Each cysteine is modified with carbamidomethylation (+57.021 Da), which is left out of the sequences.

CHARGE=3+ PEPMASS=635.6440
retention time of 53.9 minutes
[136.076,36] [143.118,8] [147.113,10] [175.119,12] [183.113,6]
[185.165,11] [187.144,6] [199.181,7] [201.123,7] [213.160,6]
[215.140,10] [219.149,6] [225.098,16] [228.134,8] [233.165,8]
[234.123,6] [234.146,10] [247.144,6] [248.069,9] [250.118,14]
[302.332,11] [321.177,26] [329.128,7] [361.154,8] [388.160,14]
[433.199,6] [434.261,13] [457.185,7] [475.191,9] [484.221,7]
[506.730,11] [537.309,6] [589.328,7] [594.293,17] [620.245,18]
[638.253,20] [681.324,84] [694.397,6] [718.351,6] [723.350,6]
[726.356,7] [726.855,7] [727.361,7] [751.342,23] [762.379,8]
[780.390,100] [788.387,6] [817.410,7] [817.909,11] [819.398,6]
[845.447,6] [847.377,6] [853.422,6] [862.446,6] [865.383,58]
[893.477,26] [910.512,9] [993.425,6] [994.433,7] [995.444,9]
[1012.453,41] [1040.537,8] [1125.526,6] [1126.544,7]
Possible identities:
#1 SHYSYLNFLVSCLSSK (confidence 0.99)
PTMs: only the fixed ones
Intensity explained: 73%
Bonds covered: 14 of 15
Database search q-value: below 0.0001
Precursor neutral mass: 1903.910 Da
Peak annotations:
136.076 → immonium Y
147.113 → y1
183.113 → internal LS-H2O
185.165 → internal LV-CO
201.123 → internal LS
213.160 → internal LV
225.098 → b2
228.134 → internal LN
234.146 → y2
248.069 → internal SC
321.177 → y3
361.154 → internal SCL
388.160 → b3
433.199 → b7++
434.261 → y4
457.185 → b4-H2O
475.191 → b4
506.730 → b8++
594.293 → y5
620.245 → b5-H2O
638.253 → b5
681.324 → y6
723.350 → a6
751.342 → b6
762.379 → y7-H2O
780.390 → y7
847.377 → b7-H2O
865.383 → b7
893.477 → y8
994.433 → b8-H2O
1012.453 → b8
1040.537 → y9
1125.526 → b9

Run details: Organism: Giardia duodenalis assemblage B. The study tests how stable transfection with a plasmid expressing a foreign gene (E. coli glucuronidase A, GusA, with a puromycin resistance marker) changes the whole proteome of Giardia lamblia WBC6 trophozoites. Untransfected and GusA-transfected trophozoites were compared by label-free shotgun proteomics with three biological replicates each and three repeat injections. Trophozoite pellets lysed in 8 M urea, reduced, alkylated, acetone precipitated, trypsin digested; 500 ng injected in triplicate on EASY-nLC 1000 C18 60 min gradient, Q Exactive HF, top-15 data-dependent acquisition. Sample conditions: strain: WBC6; material: trophozoites; genotype: wild type (untransfected); medium: modified TYI-S-33. Peptides were produced with trypsin as the protease. MS instrument: Q Exactive HF | fragmentation: HCD.